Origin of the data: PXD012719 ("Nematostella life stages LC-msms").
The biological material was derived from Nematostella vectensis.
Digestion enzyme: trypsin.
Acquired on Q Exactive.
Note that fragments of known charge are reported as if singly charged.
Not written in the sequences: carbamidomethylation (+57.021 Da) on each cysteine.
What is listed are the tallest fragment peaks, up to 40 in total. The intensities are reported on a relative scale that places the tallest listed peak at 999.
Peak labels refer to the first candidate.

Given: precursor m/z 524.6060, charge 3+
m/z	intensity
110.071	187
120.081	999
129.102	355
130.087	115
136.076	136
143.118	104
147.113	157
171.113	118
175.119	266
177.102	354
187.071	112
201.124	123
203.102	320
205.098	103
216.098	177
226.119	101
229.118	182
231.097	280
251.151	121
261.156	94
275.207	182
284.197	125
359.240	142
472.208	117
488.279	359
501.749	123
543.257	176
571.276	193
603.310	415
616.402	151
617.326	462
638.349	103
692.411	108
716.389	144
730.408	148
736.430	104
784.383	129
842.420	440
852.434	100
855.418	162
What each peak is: 175.119 is y1 +R, 359.240 is y3 +AL, 488.279 is y4 +E, 617.326 is y5 +E, 730.408 is y6 +L, 251.151 is b2 +LH, 543.257 is b4 +YE, 110.071 is imm H, 136.076 is imm Y
Proposed peptides: {"LHYEIGELEEALR": 0.99}
Chemical formula: C70H110N18O23
Theoretical neutral mass: 1570.7991 Da
Explained intensity: 24%
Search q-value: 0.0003
From protein: J domain-containing protein (NEMVEDRAFT_v1g174406, A7SUB0)
Location: 186-198
Precursor neutral mass: 1570.796 Da
Order not fixed by the main ion series: L1-H2, Y3-E4, I5-E7, A11-L12